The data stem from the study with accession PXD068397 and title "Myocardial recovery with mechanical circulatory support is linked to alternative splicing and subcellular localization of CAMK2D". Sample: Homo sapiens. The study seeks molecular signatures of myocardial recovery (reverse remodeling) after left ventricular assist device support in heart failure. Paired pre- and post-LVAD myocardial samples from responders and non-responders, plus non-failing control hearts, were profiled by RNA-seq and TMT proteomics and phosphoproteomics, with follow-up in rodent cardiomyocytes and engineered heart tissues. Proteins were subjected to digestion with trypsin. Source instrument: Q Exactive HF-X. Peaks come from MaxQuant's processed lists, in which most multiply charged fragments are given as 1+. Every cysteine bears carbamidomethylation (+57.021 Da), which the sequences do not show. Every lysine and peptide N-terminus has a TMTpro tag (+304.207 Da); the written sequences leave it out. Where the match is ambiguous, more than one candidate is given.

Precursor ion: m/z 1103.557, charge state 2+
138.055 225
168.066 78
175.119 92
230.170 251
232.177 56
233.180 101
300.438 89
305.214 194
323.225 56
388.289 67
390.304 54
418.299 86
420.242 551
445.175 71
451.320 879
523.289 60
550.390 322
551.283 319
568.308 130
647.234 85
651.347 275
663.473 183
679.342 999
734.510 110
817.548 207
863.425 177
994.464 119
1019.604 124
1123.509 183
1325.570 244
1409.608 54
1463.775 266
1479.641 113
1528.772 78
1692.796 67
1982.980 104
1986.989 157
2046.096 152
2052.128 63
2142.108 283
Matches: {"DMQPSMESDM[Oxidation]ALVK": 0.99}
Calculated monoisotopic mass: 2205.0977 Da | Explained intensity: 71% | Backbone bonds with an ion: 11 of 13 | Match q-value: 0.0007 | Source protein: Microtubule-associated protein 4 (MAP4, P27816) | Location: 291-304 | Measured neutral mass: 2205.099 Da
Peak labels:
679.342: b3
451.320: y1
420.242: b1
550.390: y2
551.283: b2
651.347: a3
1463.775: y11-CH4SO
1325.570: b9
817.548: y5-CH4SO
305.214: whole tag
663.473: y3
1123.509: b7
863.425: b5
1019.604: y7-CH4SO
994.464: b6
1479.641: b11-CH4SO
734.510: y4
647.234: int. PSMESD
445.175: int. PSME
523.289: a2